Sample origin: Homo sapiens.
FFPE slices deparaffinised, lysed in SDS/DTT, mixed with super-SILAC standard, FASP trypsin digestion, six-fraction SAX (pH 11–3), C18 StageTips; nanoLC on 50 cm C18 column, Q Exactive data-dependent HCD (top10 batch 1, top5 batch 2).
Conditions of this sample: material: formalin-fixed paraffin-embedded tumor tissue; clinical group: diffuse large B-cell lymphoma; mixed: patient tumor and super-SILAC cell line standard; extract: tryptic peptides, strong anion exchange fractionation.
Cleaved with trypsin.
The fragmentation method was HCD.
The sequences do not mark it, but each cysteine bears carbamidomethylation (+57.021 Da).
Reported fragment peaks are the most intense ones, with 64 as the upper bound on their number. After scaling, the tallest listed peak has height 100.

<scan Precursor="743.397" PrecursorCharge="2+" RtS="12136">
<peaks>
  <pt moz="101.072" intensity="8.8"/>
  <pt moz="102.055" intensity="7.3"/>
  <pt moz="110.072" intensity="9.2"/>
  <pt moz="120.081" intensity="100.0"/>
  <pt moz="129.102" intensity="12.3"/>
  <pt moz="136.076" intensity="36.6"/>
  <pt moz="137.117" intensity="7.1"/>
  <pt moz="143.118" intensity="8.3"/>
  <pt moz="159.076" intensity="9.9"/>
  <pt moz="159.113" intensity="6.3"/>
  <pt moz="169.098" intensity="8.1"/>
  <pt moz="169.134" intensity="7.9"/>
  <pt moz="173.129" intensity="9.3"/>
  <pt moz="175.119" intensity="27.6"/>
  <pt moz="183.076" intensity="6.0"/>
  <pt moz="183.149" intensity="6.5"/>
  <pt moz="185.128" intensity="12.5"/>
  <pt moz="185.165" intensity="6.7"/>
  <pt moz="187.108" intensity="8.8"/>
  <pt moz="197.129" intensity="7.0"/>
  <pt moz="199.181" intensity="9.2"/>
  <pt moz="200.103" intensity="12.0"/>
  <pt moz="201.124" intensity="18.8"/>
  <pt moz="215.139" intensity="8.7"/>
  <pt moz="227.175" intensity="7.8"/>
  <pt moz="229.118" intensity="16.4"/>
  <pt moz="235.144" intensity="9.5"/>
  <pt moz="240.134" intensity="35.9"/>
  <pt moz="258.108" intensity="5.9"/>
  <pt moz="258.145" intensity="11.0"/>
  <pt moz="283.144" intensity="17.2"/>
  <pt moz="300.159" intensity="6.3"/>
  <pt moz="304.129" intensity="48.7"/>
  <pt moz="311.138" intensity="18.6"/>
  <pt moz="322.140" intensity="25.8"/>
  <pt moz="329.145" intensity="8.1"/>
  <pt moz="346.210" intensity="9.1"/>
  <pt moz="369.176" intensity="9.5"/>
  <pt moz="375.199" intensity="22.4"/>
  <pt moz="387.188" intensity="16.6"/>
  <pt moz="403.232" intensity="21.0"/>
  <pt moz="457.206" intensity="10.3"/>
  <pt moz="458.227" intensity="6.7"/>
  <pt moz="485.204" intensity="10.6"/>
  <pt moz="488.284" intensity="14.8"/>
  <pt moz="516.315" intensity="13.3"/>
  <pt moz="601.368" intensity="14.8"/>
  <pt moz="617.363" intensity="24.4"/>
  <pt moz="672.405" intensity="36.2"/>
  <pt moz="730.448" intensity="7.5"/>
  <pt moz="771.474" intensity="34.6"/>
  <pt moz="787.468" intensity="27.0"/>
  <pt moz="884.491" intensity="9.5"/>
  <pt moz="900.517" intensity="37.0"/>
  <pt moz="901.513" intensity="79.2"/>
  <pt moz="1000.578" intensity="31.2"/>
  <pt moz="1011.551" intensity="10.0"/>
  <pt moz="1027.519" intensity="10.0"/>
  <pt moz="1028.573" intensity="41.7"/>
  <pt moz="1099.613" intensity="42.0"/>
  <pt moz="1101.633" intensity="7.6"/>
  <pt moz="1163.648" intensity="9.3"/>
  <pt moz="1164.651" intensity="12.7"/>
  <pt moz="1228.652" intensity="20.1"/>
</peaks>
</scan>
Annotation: Q immonium = 101.072; E immonium = 102.055; b(2) = 159.076; y(1) = 175.119; b(3)-H2O = 240.134; b(3) = 258.145; internal EAQ-H2O = 311.138; internal EAQ = 329.145; b(4)-H2O = 369.176; y(3) = 375.199; b(4) = 387.188; b(5) = 458.227; y(4) = 488.284; y(5) = 601.368; y(6) = 672.405; y(7) = 771.474; y(8) = 900.517; y(9)-NH3 = 1011.551; y(9) = 1028.573; y(10) = 1099.613; y(11) = 1228.652
Likeliest peptide: ASVEAQEVALLAER
Assignment confidence: almost certain, 99%
Modified residues: none; Calculated mass: 1484.7835 Da; Share of listed intensity explained: 38%; Precursor neutral mass: 1484.779 Da